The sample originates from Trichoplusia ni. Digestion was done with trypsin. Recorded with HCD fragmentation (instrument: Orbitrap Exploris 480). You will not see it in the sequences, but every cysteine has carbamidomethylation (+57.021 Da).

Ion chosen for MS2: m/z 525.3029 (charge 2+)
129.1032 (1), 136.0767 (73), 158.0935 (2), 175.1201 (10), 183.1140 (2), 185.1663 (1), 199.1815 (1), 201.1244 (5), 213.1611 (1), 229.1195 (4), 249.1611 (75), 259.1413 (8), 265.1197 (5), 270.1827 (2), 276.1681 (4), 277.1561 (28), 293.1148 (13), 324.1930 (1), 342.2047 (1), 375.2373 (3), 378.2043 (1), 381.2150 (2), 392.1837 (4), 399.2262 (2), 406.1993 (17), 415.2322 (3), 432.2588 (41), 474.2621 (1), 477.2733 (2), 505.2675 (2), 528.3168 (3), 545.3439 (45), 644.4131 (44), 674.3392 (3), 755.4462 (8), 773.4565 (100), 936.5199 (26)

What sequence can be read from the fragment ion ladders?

At charge 2+, a precursor m/z of 525.3029 gives a neutral mass of 1048.591 Da.

y series, read from the C-terminus, beginning at water plus a proton (19.018):
y1 175.1201: +156.1023 = R
y2 276.1681: +101.0480 = T
y3 375.2373: +99.0692 = V
y4 432.2588: +57.0215 = G
y5 545.3439: +113.0851 = L/I
y6 644.4131: +99.0692 = V
y7 773.4565: +129.0434 = E
y8 936.5199: +163.0634 = Y
Delta (MH+ - last y): 113.08 = L/I

The b ions, taken from the N-terminus, build up from a proton (1.007):
b2 277.1561: +276.1488 = a gap consistent with L/I + Y
b3 406.1993: +129.0432 = E
b4 505.2675: +99.0682 = V

For the matched peptide, LYEVLGVTR, the calculated mass is 1048.592 Da. Note that the steps do not separate L from I.

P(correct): 0.99
Peak labels: 136.0767 is Imm-Y | 158.0935 is y1-NH3 | 175.1201 is y1 | 183.1140 is int. VT-H2O | 185.1663 is int. VL-CO | 201.1244 is int. VT | 213.1611 is int. VL | 229.1195 is int. EV | 249.1611 is a2 | 265.1197 is int. YE-CO | 270.1827 is int. VLG | 276.1681 is y2 | 277.1561 is b2 | 293.1148 is int. YE | 324.1930 is int. EVL-H2O | 342.2047 is int. EVL | 375.2373 is y3 | 378.2043 is a3 | 392.1837 is int. YEV | 399.2262 is int. EVLG | 406.1993 is b3 | 415.2322 is y4-NH3 | 432.2588 is y4 | 477.2733 is a4 | 505.2675 is b4 | 528.3168 is y5-NH3 | 545.3439 is y5 | 644.4131 is y6 | 755.4462 is y7-H2O | 773.4565 is y7 | 936.5199 is y8